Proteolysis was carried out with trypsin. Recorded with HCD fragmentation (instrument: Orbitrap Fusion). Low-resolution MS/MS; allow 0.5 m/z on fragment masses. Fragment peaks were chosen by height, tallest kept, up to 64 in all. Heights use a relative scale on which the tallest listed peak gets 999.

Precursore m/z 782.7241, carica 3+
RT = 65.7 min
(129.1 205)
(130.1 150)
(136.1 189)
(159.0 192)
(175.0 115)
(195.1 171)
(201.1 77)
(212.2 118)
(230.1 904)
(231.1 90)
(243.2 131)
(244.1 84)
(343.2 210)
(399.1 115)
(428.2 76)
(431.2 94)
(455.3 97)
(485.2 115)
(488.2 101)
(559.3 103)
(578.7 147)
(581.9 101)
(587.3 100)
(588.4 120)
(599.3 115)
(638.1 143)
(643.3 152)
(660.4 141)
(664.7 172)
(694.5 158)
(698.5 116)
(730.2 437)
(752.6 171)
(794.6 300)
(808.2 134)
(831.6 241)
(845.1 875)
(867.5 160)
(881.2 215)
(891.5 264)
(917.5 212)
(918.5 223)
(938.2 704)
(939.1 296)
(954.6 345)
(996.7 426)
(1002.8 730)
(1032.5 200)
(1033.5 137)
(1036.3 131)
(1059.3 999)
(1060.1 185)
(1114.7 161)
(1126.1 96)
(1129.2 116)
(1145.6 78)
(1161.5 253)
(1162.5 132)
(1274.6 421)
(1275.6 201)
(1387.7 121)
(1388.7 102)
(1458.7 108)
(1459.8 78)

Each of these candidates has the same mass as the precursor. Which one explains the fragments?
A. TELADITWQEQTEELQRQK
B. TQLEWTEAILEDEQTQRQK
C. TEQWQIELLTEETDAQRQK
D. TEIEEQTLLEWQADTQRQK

Answer: B, TQLEWTEAILEDEQTQRQK. b and y ions with a match: 5 for A, 20 for B, 5 for C and 8 for D.

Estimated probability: 99%
Interpreted peaks: y1-H2O = 129.1, Imm-W = 159.0, b2-H2O = 212.2, b2 = 230.1, b3 = 343.2, y3 = 431.2, b4-NH3 = 455.3, y4 = 559.3, y10(2+) = 638.1, y5-NH3 = 643.3, y5 = 660.4, y11(2+) = 694.5, y12(2+) = 730.2, y13(2+) = 794.6, y14(2+) = 845.1, y7 = 917.5, y15(2+) = 938.2, y16(2+) = 1002.8, y8 = 1032.5, y8 isotope = 1033.5, y17(2+) = 1059.3, y9 = 1161.5, y9 isotope = 1162.5, y10 = 1274.6, y10 isotope = 1275.6, y11 = 1387.7, y11 isotope = 1388.7, y12 = 1458.7, y12 isotope = 1459.8